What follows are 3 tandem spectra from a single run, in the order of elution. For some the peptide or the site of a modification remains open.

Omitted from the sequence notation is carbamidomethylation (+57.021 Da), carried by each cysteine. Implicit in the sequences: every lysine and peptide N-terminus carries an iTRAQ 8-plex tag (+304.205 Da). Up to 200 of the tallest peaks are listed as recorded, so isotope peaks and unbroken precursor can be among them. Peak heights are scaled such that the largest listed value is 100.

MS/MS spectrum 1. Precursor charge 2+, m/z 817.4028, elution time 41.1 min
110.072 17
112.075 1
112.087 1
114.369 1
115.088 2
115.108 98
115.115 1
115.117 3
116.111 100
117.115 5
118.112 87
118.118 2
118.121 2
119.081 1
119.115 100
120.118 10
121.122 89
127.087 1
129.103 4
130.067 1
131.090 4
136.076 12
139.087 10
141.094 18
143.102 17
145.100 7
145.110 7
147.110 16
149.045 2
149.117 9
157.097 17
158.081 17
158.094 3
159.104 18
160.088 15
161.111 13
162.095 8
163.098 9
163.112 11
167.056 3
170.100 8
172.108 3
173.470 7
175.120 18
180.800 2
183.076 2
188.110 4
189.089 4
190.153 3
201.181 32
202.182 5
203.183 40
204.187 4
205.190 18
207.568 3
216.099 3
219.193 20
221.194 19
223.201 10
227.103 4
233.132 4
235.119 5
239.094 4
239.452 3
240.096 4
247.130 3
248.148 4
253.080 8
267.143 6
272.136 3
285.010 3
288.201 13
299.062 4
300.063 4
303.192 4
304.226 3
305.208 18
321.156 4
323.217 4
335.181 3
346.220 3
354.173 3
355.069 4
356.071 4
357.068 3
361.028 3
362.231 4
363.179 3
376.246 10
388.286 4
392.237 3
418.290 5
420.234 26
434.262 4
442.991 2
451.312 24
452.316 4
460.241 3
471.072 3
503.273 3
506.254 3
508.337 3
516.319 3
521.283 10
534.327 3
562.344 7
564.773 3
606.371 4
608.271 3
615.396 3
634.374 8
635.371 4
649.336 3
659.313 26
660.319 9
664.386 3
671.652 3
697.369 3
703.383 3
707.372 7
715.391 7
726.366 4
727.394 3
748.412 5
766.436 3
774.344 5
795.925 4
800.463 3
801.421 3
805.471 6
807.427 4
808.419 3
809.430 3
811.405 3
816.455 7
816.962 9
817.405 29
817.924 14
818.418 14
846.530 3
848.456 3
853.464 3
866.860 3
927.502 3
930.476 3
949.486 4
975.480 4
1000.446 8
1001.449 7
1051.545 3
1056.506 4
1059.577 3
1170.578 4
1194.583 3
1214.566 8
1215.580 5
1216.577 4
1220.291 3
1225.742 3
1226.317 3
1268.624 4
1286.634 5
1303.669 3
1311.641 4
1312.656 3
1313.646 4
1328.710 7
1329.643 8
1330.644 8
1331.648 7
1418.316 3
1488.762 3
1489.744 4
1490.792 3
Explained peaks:
| m/z | ion |
|---|---|
| 112.087 | immonium R-NH3 |
| 115.108 | tag reporter |
| 115.115 | tag reporter |
| 115.117 | tag reporter |
| 116.111 | tag reporter |
| 117.115 | tag reporter |
| 118.112 | tag reporter |
| 118.118 | tag reporter |
| 118.121 | tag reporter |
| 119.115 | tag reporter |
| 120.118 | tag reporter |
| 121.122 | tag reporter |
| 136.076 | immonium Y |
| 158.094 | y1-NH3 |
| 175.120 | y1 |
| 321.156 | y2-NH3 |
| 392.237 | a1 |
| 420.234 | b1 |
| 503.273 | b2-H2O |
| 521.283 | b2 |
| 606.371 | a3 |
| 634.374 | b3 |
| 635.371 | b3 M+1 |
| 659.313 | y5 |
| 660.319 | y5 M+1 |
| 774.344 | y6 |
| 817.405 | p++ |
| 975.480 | b6 |
| 1000.446 | y8 |
| 1001.449 | y8 M+1 |
| 1214.566 | y10 |
| 1215.580 | y10 M+1 |
| 1216.577 | y10 M+2 |
Best hit: DTLPEDTGYYR (prob. 70%)

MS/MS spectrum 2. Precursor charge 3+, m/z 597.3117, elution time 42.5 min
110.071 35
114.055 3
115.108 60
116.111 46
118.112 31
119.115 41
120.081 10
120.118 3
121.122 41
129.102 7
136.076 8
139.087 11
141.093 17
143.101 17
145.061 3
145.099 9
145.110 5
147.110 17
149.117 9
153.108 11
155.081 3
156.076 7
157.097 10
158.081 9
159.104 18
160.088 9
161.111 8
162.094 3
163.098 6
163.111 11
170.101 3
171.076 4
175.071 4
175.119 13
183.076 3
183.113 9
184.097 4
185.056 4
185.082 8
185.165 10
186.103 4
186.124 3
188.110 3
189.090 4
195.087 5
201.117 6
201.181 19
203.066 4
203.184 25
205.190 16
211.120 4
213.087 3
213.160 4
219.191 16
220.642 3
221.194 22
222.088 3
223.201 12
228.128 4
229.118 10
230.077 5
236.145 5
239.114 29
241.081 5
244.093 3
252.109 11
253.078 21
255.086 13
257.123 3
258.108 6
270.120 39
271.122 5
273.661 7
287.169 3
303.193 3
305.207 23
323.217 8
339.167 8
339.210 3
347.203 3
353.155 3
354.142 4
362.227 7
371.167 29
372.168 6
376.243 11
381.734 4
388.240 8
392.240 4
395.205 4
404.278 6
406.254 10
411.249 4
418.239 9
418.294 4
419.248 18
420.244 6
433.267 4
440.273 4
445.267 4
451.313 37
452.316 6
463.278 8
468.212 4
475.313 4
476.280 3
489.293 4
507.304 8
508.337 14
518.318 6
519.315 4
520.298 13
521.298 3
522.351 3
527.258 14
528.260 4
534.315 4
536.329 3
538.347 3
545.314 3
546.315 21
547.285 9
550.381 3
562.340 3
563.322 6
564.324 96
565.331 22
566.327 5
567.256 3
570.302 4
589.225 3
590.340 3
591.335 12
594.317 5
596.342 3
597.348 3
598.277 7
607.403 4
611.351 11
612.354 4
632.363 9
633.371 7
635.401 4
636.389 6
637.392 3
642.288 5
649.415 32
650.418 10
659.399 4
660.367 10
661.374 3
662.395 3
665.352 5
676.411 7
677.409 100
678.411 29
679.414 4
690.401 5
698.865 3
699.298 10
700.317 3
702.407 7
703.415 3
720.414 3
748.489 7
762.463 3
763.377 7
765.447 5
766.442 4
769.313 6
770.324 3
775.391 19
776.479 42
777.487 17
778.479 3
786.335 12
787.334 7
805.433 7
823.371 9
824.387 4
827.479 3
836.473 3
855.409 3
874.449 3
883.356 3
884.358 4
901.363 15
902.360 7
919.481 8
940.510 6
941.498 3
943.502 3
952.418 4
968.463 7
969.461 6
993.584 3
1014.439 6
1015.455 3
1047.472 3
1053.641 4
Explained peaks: nothing assigned
Best hit: not identified

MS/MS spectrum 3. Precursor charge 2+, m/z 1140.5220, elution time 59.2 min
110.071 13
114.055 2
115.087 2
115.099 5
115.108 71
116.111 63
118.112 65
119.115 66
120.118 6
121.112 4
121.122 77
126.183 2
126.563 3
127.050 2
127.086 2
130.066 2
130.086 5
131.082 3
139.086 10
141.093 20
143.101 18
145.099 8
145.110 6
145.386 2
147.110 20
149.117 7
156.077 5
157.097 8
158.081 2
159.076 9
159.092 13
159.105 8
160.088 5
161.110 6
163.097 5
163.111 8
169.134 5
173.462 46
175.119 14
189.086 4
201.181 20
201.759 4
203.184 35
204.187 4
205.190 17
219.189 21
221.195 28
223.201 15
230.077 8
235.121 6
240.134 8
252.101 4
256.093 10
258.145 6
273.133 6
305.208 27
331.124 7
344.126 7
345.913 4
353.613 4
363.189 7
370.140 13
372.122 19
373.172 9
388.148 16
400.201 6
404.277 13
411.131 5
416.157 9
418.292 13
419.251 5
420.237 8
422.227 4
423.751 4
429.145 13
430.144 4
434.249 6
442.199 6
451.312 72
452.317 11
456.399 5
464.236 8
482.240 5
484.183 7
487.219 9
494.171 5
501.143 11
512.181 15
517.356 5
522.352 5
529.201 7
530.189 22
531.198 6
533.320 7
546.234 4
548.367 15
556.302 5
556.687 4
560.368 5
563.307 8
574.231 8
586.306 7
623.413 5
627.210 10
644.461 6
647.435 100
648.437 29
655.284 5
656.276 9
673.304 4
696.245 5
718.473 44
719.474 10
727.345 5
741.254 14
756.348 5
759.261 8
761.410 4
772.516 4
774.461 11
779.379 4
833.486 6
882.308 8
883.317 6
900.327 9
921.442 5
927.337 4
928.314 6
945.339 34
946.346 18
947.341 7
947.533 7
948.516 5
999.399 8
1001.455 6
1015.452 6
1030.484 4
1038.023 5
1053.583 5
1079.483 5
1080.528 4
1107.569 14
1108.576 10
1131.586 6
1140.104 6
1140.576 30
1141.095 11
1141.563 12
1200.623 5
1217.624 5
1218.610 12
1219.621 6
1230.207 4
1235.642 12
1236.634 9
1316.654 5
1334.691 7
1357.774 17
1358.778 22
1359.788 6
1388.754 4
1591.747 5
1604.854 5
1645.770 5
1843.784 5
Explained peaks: nothing assigned
Best hit: unknown

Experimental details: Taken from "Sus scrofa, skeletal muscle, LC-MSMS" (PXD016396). This sample is of Sus scrofa domesticus origin. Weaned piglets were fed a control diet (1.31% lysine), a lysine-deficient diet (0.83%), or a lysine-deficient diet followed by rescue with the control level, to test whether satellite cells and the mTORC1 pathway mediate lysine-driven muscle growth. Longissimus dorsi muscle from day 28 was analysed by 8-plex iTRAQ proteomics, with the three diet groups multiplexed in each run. The sample: run type: fraction series; strain: Duroc x Landrace x Large White crossbred; material: longissimus dorsi skeletal muscle; multiplexed diets: control (1.31% lysine), lysine deficiency (0.83% lysine), lysine rescue, pooled reference; fraction: 8. Peptides were generated by digestion with trypsin. The spectra come from Orbitrap Fusion, and fragmentation was by HCD.